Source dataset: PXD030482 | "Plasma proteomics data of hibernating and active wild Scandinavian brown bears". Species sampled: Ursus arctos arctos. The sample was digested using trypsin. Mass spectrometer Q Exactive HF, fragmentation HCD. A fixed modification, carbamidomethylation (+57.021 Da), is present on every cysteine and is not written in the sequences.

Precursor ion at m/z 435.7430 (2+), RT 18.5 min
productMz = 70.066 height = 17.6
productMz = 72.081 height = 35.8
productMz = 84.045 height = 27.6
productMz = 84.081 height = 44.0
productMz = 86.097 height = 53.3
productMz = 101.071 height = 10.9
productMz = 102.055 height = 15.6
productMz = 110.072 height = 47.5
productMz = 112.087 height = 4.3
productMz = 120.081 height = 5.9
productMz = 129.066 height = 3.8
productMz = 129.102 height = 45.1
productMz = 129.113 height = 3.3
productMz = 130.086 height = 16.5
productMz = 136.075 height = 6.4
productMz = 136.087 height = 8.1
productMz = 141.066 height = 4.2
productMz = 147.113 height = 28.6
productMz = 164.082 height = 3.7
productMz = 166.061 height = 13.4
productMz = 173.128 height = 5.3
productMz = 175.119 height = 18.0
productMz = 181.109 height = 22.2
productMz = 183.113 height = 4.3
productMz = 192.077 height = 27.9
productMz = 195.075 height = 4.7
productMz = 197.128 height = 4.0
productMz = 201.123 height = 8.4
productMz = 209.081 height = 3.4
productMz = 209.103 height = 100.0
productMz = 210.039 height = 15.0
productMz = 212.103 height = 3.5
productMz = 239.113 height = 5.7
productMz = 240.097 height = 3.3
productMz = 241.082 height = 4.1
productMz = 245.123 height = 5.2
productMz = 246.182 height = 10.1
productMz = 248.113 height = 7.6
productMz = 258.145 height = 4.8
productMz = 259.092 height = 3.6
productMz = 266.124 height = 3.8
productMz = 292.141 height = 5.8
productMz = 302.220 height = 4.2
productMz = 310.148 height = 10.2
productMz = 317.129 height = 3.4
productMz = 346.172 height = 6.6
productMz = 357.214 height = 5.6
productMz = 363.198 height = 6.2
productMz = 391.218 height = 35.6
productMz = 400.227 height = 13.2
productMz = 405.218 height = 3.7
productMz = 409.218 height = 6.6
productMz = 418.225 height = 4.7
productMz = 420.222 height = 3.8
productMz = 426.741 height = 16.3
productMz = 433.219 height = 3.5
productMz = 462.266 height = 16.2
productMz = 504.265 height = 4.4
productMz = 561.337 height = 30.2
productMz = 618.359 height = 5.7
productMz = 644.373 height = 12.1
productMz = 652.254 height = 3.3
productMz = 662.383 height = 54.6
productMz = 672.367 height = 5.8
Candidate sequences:
* AHTVVTSR	confident, 99%
Monoisotopic mass: 869.4719 Da
Precursor mass error: -0.5 ppm
Matched intensity: 51%
Cleavages seen: 6 of 7
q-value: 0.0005
Observed mass: 869.471 Da
Fragment assignments:
y1 +R: 175.12
y3 +TS: 363.20
y4 +V: 462.27
y5 +V: 561.34
y6 +T: 662.38
y7^2 +H: 400.23
b2 +AH: 209.10
b3 +T: 310.15
b4 +V: 409.22
y2-17: 245.12
y3-17: 346.17
y6-18: 644.37
y7-18^2: 391.22
b3-18: 292.14
a2: 181.11
prec-18^2: 426.74
internal TV-28: 173.13
internal TV-18: 183.11
internal TV: 201.12
internal HT: 239.11
V immonium: 72.08
H immonium: 110.07
R-17 immonium: 112.09
R immonium: 129.11